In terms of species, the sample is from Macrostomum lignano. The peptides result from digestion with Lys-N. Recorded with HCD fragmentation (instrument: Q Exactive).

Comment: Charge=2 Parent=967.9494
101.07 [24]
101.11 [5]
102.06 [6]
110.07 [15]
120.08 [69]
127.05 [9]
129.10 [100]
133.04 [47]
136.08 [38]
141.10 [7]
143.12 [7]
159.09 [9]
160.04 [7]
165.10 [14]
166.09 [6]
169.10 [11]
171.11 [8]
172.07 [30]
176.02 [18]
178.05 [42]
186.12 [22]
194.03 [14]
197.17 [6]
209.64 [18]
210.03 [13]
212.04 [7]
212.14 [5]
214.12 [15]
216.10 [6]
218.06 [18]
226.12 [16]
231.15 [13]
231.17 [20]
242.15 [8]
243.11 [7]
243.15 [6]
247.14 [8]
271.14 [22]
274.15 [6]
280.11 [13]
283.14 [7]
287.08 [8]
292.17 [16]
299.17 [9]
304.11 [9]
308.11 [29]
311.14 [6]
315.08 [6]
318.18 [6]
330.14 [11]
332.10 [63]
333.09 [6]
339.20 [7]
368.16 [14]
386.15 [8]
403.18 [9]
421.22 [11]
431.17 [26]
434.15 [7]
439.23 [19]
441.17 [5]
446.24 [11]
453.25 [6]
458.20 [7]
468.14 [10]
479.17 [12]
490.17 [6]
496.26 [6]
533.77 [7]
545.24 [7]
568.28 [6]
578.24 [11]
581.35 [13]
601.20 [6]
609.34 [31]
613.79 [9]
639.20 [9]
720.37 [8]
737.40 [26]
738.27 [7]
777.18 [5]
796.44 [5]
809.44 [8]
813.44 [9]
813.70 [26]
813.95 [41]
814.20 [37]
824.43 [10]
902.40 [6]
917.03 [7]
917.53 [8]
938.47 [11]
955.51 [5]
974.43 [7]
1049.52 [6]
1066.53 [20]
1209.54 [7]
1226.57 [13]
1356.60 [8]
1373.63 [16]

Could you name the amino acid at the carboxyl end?
Leucine or isoleucine, written L/I.

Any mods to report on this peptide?
Yes, it is modified: carbamidomethylation on C10 and carbamidomethylation on C12.

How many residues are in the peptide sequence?
16 residues long.

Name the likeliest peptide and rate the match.
KYFGLQSNQC(cam)FC(cam)GNVL (0.99)

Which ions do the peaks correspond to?
| m/z | ion |
|---|---|
| 101.07 | imm. Q |
| 101.11 | a1 |
| 120.08 | imm. F |
| 133.04 | imm. C(cam) |
| 136.08 | imm. Y |
| 231.17 | y2 |
| 271.14 | internal GNV |
| 274.15 | b2-18 |
| 292.17 | b2 |
| 299.17 | internal GLQ |
| 318.18 | internal FGL |
| 330.14 | internal QSN |
| 332.10 | internal C(cam)GN |
| 368.16 | internal YFG |
| 421.22 | b3-18 |
| 431.17 | internal C(cam)GNV |
| 439.23 | b3 |
| 446.24 | internal FGLQ |
| 458.20 | internal QSNQ |
| 468.14 | internal C(cam)FC(cam) |
| 479.17 | internal FC(cam)GN |
| 490.17 | internal SNQC(cam) |
| 496.26 | b4 |
| 533.77 | b9^2 |
| 545.24 | y5-17 |
| 581.35 | a5 |
| 609.34 | b5 |
| 613.79 | b10^2 |
| 720.37 | b6-17 |
| 737.40 | b6 |
| 796.44 | a7 |
| 824.43 | b7 |
| 902.40 | b15^2 |
| 938.47 | b8 |
| 1066.53 | b9 |
| 1209.54 | b10-17 |
| 1226.57 | b10 |
| 1356.60 | b11-17 |
| 1373.63 | b11 |

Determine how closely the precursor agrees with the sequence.
Calculated m/z: 967.9480; error: +1.4 ppm.

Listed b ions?
b2, b3, b4, b5, b6, b7, b8, b9, b10, b11 and b15.

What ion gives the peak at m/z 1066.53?
Peak m/z 1066.53 -> b9: the first 9 residues (KYFGLQSNQ), charge 1+.

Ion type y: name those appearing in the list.
y2.